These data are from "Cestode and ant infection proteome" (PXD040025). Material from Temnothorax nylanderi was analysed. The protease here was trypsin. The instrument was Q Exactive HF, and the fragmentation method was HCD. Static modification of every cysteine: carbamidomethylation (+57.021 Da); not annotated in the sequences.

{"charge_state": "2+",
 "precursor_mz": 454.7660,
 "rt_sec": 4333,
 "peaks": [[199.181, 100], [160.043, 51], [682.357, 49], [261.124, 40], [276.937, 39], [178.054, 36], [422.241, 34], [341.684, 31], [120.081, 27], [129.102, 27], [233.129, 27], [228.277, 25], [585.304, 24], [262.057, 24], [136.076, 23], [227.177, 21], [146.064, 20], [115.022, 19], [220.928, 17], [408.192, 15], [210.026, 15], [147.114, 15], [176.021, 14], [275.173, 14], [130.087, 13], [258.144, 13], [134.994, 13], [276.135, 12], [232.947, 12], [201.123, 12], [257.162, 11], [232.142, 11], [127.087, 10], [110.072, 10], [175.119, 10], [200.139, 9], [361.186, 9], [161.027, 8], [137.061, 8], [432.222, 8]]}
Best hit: LIPYFQK 98%
Chemical formula: C46H69N9O10; Calculated monoisotopic mass: 907.5167 Da; Mass error: +0.8 ppm; Intensity explained: 57%; Order not fixed by the main ion series: none
Fragment ions: 199.181 a2 | 682.357 y5 | 261.124 PY internal | 422.241 y3 | 341.684 y5^2 | 120.081 F immonium | 129.102 y1-H2O | 233.129 PY-CO internal | 585.304 y4 | 136.076 Y immonium | 227.177 b2 | 408.192 PYF internal | 147.114 y1 | 275.173 y2 | 130.087 y1-NH3 | 258.144 y2-NH3 | 276.135 FQ internal | 257.162 y2-H2O